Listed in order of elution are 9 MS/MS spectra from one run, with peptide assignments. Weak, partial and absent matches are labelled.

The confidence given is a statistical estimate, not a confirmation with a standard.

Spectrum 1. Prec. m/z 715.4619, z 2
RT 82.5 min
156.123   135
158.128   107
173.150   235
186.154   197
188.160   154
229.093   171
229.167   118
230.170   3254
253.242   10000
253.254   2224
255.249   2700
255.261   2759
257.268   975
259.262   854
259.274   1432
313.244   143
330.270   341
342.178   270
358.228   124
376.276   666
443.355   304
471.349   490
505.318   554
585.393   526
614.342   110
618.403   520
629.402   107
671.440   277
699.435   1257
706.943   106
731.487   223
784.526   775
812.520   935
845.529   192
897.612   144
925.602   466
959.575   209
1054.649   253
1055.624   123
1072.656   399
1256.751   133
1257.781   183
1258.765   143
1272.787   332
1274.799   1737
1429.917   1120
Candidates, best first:
1. K(tmt)LNNLIEK(tmt) (0.90)
Chemical formula: C59[13C]8H118N14[15N]2O17 | Matched intensity: 34% | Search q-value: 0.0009
Peak identities: 376.276 y1+, 505.318 y2+, 618.403 y3+, 731.487 y4+, 845.529 y5+, 959.575 y6+, 1072.656 y7+, 471.349 b2+, 585.393 b3+, 699.435 b4+, 812.520 b5+, 925.602 b6+, 1054.649 b7+, 1055.624 y7-NH3+, 330.270 a1+, 443.355 a2+, 671.440 a4+, 784.526 a5+, 897.612 a6+, 706.943 precursor-NH3++, 1429.917 precursor+, 230.170 tag ion

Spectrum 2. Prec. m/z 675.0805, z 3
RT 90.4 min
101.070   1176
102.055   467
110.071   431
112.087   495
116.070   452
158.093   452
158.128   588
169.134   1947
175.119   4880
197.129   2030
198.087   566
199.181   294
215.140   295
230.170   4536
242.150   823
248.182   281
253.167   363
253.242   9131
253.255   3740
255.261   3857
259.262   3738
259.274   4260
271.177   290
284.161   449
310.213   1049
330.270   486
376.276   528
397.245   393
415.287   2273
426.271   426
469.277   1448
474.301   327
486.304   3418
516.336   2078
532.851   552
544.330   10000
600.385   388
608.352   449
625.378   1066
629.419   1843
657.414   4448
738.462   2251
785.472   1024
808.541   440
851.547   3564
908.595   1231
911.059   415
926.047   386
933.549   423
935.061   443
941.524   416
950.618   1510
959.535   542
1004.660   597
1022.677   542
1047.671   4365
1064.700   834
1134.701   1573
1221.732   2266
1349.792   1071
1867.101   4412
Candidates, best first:
1. (tmt)-KGELQSSPVLIRPTLR (0.90)
Chemical formula: C87[13C]4H160N25[15N]O25 | Matched intensity: 63%
Peak identities: 175.119 y1+, 486.304 y4+, 1064.700 y9+, 532.851 y9++, 415.287 b2+, 544.330 b3+, 657.414 b4+, 785.472 b5+, 959.535 b7+, 158.093 y1-NH3+, 271.177 y2-NH3+, 469.277 y4-NH3+, 625.378 y5-NH3+, 738.462 y6-NH3+, 851.547 y7-NH3+, 950.618 y8-NH3+, 1047.671 y9-NH3+, 1134.701 y10-NH3+, 1221.732 y11-NH3+, 1349.792 y12-NH3+, 941.524 b7-H2O+, 330.270 a1+, 516.336 a3+, 629.419 a4+, 169.134 int(PV-CO), 197.129 int(PV), 215.140 int(TL), 242.150 int(LQ), 284.161 int(SPV), 310.213 int(PVL), 397.245 int(SPVL), 101.070 imm. Q, 102.055 imm. E, 112.087 imm. R-NH3, 230.170 tag ion

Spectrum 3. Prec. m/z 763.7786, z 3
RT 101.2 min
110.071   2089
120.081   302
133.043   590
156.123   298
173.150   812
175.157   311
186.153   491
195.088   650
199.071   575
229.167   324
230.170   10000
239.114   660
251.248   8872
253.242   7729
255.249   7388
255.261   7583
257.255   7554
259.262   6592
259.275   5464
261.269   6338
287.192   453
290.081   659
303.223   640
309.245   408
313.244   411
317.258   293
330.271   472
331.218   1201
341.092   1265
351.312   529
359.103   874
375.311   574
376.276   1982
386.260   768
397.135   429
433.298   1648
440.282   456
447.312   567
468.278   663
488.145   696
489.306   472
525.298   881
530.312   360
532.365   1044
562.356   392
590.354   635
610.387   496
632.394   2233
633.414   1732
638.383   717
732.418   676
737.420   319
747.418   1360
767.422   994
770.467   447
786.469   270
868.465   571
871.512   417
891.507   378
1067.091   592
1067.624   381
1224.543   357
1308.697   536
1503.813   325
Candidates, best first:
1. (tmt)-THGIETIFGK(tmt)N(deam)GQAK(tmt) (0.85)
Chemical formula: C94[13C]12H172N23[15N]3O29 | Matched intensity: 24%
Peak identities: 376.276 y1+, 447.312 y2+, 632.394 y4+, 747.418 y5+, 331.218 b1+, 468.278 b2+, 525.298 b3+, 638.383 b4+, 767.422 b5+, 868.465 b6+, 303.223 a1+, 440.282 a2+, 610.387 a4+, 110.071 imm. H, 120.081 imm. F, 230.170 tag ion

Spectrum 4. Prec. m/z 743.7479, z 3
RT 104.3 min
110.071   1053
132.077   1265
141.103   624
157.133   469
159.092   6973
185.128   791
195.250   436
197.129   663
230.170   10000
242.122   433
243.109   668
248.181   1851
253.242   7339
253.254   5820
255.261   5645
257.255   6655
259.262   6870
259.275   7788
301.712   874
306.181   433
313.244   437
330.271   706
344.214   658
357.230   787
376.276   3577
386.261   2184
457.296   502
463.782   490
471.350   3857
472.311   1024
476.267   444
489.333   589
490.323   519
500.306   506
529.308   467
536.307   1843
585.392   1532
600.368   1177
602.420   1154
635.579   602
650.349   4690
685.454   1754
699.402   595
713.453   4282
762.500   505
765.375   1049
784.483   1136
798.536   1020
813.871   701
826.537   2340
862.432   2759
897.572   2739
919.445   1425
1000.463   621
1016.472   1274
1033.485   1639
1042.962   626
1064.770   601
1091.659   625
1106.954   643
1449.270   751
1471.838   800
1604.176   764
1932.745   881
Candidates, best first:
1. LK(tmt)NQIALWNGPDNC(cam)K(tmt) (0.99)
Chemical formula: C93[13C]8H163N25[15N]2O27S | Matched intensity: 44% | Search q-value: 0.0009
Peak identities: 376.276 y1+, 536.307 y2+, 650.349 y3+, 765.375 y4+, 862.432 y5+, 919.445 y6+, 1033.485 y7+, 471.350 b2+, 585.392 b3+, 713.453 b4+, 357.230 b4++, 826.537 b5+, 897.572 b6+, 1016.472 y7-NH3+, 685.454 a4+, 798.536 a5+, 600.368 int(K(tmt)NQ), 159.092 imm. W, 230.170 tag ion

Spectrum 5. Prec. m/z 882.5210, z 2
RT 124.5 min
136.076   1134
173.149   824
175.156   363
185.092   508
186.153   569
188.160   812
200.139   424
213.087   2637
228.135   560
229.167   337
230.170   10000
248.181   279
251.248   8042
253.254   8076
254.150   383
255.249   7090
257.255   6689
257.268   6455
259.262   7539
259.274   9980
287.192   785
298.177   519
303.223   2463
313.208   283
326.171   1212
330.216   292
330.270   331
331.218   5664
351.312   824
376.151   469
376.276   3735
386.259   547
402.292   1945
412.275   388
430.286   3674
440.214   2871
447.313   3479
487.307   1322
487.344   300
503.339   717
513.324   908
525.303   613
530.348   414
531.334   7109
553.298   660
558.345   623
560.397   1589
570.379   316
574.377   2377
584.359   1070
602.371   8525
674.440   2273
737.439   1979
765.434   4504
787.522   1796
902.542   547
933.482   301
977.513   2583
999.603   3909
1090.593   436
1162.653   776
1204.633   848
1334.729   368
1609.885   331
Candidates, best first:
1. (tmt)-TVTAYPDINIAK(tmt) (0.99)
Chemical formula: C75[13C]8H136N16[15N]2O23 | Matched intensity: 56% | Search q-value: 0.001 | Specificity: one end was not made by the enzyme
Peak identities: 376.276 y1+, 447.313 y2+, 560.397 y3+, 674.440 y4+, 787.522 y5+, 902.542 y6+, 999.603 y7+, 331.218 b1+, 430.286 b2+, 531.334 b3+, 602.371 b4+, 765.434 b5+, 977.513 b7+, 1090.593 b8+, 1204.633 b9+, 412.275 b2-H2O+, 513.324 b3-H2O+, 584.359 b4-H2O+, 303.223 a1+, 402.292 a2+, 503.339 a3+, 574.377 a4+, 737.439 a5+, 185.092 int(PD-CO), 200.139 int(IN-CO), 213.087 int(PD), 228.135 int(IN), 326.171 int(PDI), 376.151 int(YPD), 440.214 int(PDIN), 553.298 int(PDINI), 136.076 imm. Y, 230.170 tag ion

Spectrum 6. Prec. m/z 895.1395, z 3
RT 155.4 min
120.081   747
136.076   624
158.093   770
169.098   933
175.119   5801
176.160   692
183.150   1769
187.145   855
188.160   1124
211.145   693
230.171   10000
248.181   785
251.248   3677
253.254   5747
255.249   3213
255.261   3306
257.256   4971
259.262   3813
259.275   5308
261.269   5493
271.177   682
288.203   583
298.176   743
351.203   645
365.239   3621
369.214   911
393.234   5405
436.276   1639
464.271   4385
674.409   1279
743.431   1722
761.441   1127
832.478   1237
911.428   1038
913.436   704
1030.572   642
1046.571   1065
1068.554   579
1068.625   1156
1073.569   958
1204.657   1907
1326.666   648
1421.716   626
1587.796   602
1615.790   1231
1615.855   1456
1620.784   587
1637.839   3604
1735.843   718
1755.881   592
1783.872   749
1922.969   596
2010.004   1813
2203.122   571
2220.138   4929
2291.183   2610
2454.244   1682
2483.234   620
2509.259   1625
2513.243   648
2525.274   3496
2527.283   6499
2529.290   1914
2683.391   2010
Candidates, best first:
1. (tmt)-YAPISAVDQASFNPALNNAVTLR + a sodium ion in place of a proton (+21.982 Da) (site open) (0.40)
Peak identities: 175.119 y1+, 288.203 y2+, 1068.625 y10+, 1615.855 y15+, 1922.969 y18+, 2010.004 y19+, 2220.138 y21+, 2291.183 y22+, 393.234 b1+, 464.271 b2+, 674.409 b4+, 761.441 b5+, 832.478 b6+, 1068.554 b8+, 1615.790 b13+, 1783.872 b15+, 158.093 y1-NH3+, 271.177 y2-NH3+, 1735.843 y16-NH3+, 2203.122 y21-NH3+, 743.431 b5-H2O+, 365.239 a1+, 436.276 a2+, 1587.796 a13+, 1755.881 a15+, 2683.391 precursor+, 298.176 int(PIS), 369.214 int(APIS), 120.081 imm. F, 136.076 imm. Y, 230.171 tag ion

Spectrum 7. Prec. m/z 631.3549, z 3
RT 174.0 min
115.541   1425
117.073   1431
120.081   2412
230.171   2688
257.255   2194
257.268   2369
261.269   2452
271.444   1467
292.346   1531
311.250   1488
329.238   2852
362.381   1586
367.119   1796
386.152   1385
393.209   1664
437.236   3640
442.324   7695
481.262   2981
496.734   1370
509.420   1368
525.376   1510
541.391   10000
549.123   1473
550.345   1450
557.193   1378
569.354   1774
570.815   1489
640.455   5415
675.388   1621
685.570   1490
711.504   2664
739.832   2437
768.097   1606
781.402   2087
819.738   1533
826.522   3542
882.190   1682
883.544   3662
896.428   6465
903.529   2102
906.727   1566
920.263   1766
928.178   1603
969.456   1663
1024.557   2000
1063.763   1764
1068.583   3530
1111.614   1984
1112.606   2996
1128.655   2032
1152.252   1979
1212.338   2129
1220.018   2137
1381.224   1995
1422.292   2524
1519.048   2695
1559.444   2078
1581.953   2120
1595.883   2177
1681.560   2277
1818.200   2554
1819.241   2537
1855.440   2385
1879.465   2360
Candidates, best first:
1. (tmt)-VLVVADGIN(deam)GFFGPTR (0.90)
Chemical formula: C85[13C]4H139N20[15N]O24 | Matched intensity: 32%
Peak identities: 781.402 y7+, 896.428 y8+, 329.238 b1+, 442.324 b2+, 541.391 b3+, 640.455 b4+, 711.504 b5+, 826.522 b6+, 883.544 b7+, 120.081 imm. F, 230.171 tag ion

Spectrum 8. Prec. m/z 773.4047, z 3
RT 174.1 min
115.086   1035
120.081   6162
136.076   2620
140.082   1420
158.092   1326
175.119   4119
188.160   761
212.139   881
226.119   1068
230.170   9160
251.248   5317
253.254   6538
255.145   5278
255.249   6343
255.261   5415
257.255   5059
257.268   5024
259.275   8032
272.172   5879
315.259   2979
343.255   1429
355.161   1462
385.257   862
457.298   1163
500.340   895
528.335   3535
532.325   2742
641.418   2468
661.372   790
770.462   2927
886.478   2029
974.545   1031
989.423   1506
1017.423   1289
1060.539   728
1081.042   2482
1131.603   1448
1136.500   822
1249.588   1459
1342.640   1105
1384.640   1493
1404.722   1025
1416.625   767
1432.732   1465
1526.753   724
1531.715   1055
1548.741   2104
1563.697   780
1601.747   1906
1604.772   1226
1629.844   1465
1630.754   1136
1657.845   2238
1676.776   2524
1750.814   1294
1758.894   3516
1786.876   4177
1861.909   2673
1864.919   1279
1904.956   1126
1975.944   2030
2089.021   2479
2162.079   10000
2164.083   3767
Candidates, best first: none found

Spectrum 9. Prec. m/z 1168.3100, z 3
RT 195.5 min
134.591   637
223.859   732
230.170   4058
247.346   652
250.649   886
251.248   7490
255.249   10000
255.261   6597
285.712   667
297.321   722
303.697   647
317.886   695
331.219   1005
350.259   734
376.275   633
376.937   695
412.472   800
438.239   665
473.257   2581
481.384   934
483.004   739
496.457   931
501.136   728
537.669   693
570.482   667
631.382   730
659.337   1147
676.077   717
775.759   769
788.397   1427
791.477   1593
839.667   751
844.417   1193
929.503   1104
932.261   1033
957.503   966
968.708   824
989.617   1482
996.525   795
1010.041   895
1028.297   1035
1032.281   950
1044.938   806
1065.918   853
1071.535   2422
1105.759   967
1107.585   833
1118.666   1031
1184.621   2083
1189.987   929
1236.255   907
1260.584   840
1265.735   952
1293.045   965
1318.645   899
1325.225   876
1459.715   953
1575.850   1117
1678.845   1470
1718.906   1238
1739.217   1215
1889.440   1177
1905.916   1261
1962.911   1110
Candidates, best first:
1. (tmt)-ENWQGINLPENEN(deam)K(tmt)VFQLVSQSLK(tmt) (0.35)
2. (tmt)-ENWQGINLPEN(deam)ENK(tmt)VFQLVSQSLK(tmt) (0.30)
3. (tmt)-ENWQGINLPENENK(tmt)VFQ(deam)LVSQSLK(tmt) (0.10)
Peak identities (best match): 376.275 y1+, 791.477 y5+, 473.257 b2+, 659.337 b3+, 844.417 b5+, 957.503 b6+, 1071.535 b7+, 1184.621 b8+, 631.382 y9-NH3++, 331.219 a1+, 929.503 a6+, 230.170 tag ion

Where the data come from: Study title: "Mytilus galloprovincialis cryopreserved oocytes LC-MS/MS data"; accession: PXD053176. The material is from Mytilus galloprovincialis. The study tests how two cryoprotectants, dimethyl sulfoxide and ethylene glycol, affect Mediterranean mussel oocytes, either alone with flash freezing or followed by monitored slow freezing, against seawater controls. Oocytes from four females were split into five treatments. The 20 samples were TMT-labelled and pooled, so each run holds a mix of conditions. Recorded for this sample: material: oocytes; multiplexed conditions: seawater control, DMSO 1.5 M, ethylene glycol 1.5 M, each cryoprotectant with flash freezing or monitored slow freezing; fraction: 6. Peptides were generated by digestion with trypsin. What were the spectra measured on? LTQ Orbitrap Elite.